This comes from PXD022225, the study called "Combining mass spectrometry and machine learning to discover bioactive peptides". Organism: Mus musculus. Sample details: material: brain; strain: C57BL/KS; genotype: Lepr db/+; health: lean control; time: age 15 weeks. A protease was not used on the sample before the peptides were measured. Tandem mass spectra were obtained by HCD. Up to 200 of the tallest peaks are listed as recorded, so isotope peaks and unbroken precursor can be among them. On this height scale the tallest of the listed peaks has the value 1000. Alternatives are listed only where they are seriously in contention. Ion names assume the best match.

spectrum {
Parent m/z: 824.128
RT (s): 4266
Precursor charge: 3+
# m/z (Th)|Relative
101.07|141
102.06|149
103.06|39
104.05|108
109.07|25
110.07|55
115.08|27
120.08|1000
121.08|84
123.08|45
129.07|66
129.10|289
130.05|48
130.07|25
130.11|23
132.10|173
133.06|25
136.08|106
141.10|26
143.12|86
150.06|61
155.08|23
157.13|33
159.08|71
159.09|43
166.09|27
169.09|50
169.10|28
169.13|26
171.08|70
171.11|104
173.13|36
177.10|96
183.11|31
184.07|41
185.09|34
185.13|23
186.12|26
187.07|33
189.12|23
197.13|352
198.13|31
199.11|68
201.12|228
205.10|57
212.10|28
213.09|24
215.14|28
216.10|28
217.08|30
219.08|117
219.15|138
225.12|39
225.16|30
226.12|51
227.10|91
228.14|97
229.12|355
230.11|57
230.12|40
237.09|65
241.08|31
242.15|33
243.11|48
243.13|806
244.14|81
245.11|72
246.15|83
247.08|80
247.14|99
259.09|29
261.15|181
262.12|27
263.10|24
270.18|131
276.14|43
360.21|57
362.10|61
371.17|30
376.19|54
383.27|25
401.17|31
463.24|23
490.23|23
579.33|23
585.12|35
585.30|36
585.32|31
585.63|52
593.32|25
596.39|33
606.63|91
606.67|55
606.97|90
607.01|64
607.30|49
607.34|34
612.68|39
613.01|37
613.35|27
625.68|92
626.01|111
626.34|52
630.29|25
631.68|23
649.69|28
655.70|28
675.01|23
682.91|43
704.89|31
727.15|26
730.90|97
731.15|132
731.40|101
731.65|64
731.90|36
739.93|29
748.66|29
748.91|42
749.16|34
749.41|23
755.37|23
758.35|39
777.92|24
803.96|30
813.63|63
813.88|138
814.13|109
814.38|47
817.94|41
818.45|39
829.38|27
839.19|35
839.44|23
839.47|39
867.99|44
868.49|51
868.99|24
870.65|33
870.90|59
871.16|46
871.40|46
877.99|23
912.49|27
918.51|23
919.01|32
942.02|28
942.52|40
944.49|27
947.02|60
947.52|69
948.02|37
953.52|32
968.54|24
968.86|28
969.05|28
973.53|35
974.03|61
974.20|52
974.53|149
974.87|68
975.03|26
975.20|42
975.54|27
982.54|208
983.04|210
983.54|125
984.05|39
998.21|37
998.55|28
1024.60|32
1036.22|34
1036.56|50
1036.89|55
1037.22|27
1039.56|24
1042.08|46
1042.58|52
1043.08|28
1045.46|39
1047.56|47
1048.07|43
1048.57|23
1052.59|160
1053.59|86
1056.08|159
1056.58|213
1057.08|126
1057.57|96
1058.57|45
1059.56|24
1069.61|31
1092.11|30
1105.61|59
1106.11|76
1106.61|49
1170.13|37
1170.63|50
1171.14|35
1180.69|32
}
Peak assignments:
m/z 101.07: Imm-Q
m/z 102.06: Imm-E
m/z 120.08: Imm-F
m/z 121.08: Imm-F 13C
m/z 132.10: y1
m/z 143.12: a2
m/z 171.11: b2
m/z 212.10: int TGA-18
m/z 230.11: int TGA
m/z 243.13: y2-18
m/z 244.14: y2-18 13C
m/z 261.15: y2
m/z 270.18: b3
m/z 276.14: int GAF
m/z 360.21: y3
m/z 371.17: int NQQ
m/z 376.19: int FVE
m/z 383.27: b4
m/z 596.39: b6
m/z 682.91: b14^2
m/z 739.93: b15^2
m/z 803.96: b16^2
m/z 839.47: b9
m/z 867.99: b17^2
m/z 868.49: b17^2 13C
m/z 868.99: b17^2 13C2
m/z 918.51: b18^2
m/z 919.01: b18^2 13C
m/z 947.02: b19^2
m/z 947.52: b19^2 13C
m/z 948.02: b19^2 13C2
m/z 953.52: b10
m/z 973.53: b20-18^2
m/z 974.03: b20-17^2
m/z 982.54: b20^2
m/z 983.04: b20^2 13C
m/z 983.54: b20^2 13C2
m/z 984.05: b20^2 13C3
m/z 1024.60: a11
m/z 1047.56: b21-17^2
m/z 1048.07: b21-17^2 13C
m/z 1048.57: b21-17^2 13C2
m/z 1052.59: b11
m/z 1053.59: b11 13C
m/z 1056.08: b21^2
m/z 1056.58: b21^2 13C
m/z 1057.08: b21^2 13C2
m/z 1057.57: b21^2 13C3
m/z 1105.61: b22^2
m/z 1106.11: b22^2 13C
m/z 1106.61: b22^2 13C2
m/z 1170.13: b23^2
m/z 1170.63: b23^2 13C
m/z 1171.14: b23^2 13C2
m/z 1180.69: b12
Leading candidate: GLVIGRGGENVKAINQQTGAFVEI
Confidence: 0.99
Not ruled out: none
Modifications: none
Elemental formula: C108H180N32O34
Monoisotopic mass: 2469.3340 Da
Intensity explained: 42%
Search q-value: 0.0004
Source protein: Far upstream element-binding protein 2 (Khsrp, Q3U0V1)
Species: Mus musculus
Residues the ladder does not order: G1-L2, G5-R6, G7-E9, A13-I14